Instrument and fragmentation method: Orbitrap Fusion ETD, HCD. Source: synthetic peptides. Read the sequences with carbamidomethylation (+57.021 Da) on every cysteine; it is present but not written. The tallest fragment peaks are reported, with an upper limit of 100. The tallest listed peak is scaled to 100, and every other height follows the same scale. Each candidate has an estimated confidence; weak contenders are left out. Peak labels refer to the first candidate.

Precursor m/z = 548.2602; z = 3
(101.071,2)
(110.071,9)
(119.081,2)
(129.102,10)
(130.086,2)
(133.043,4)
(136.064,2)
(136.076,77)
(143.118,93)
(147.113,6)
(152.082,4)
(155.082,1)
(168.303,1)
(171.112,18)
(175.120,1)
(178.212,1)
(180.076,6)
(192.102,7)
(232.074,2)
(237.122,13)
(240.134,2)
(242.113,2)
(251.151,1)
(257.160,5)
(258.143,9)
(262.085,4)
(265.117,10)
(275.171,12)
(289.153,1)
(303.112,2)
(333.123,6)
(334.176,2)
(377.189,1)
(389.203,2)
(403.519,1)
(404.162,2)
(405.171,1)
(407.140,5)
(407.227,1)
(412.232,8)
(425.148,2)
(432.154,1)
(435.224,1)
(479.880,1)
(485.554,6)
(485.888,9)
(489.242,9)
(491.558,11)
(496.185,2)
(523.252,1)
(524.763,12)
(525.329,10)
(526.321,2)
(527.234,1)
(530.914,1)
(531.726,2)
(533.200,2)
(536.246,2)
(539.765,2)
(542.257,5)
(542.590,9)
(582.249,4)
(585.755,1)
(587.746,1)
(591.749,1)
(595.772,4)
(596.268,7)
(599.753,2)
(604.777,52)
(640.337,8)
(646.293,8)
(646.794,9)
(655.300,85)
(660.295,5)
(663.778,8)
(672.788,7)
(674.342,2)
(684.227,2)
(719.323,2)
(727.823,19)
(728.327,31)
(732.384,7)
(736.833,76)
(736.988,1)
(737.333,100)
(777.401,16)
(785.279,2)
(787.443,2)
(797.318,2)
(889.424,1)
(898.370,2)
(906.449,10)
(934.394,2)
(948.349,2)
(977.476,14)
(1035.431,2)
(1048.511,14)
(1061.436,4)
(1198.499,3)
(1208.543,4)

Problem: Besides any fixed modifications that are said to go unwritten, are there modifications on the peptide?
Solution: No, nothing to report.

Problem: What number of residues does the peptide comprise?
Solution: 14 amino acid residues.

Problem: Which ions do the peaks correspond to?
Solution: [(147.113, "y1"), (275.171, "y2"), (412.232, "y3"), (640.337, "y5"), (777.401, "y6"), (389.203, "y6 2+"), (906.449, "y7"), (977.476, "y8"), (489.242, "y8 2+"), (1048.511, "y9"), (524.763, "y9 2+"), (1208.543, "y10"), (604.777, "y10 2+"), (655.300, "y11 2+"), (736.833, "y12 2+"), (491.558, "y12 3+"), (171.112, "b2"), (334.176, "b3"), (435.224, "b4"), (737.333, "b7"), (129.102, "y1-H2O"), (130.086, "y1-NH3"), (257.160, "y2-H2O"), (258.143, "y2-NH3"), (889.424, "y7-NH3"), (595.772, "y10-H2O 2+"), (596.268, "y10-NH3 2+"), (646.293, "y11-H2O 2+"), (646.794, "y11-NH3 2+"), (727.823, "y12-H2O 2+"), (728.327, "y12-NH3 2+"), (719.323, "b7-H2O"), (143.118, "a2"), (407.227, "a4"), (542.257, "prec-H2O 3+"), (542.590, "prec-NH3 3+"), (232.074, "int. CA"), (237.122, "int. YT-CO"), (251.151, "int. LH"), (262.085, "int. TC"), (265.117, "int. YT"), (303.112, "int. CAA"), (333.123, "int. TCA"), (404.162, "int. TCAA"), (407.140, "int. YTC-H2O"), (425.148, "int. YTC"), (432.154, "int. CAAE"), (496.185, "int. YTCA"), (101.071, "imm(Q)"), (110.071, "imm(H)"), (133.043, "imm(C(cam))"), (136.076, "imm(Y)")]

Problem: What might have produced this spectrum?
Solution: GLYTCAAEHDLHQK [99%]